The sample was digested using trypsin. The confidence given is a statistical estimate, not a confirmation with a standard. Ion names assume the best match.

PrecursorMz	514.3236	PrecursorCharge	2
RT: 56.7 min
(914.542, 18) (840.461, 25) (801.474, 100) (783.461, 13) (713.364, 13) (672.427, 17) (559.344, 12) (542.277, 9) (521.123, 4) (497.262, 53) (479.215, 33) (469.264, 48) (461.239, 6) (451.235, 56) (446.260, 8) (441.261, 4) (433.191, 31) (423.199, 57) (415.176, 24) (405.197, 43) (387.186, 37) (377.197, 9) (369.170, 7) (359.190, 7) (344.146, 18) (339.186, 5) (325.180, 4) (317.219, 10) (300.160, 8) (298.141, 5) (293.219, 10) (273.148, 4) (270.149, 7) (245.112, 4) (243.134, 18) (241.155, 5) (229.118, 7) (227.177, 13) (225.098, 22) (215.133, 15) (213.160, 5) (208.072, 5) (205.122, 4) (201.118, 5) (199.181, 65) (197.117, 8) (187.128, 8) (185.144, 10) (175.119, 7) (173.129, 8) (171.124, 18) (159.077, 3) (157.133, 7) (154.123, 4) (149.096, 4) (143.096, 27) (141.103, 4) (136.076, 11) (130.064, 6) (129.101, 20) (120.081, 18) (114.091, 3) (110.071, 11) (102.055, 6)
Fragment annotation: {"317.219": "y3", "446.260": "y4", "559.344": "y5", "672.427": "y6", "801.474": "y7", "914.542": "y8", "227.177": "b2", "129.101": "y1-H2O", "783.461": "y7-H2O", "199.181": "a2", "102.055": "immonium E"}
Sequences that fit: {"LIELLEGLK": "99%"}
Error: +0.1 ppm | Observed mass: 1026.633 Da | Order taken from the database: G7-K9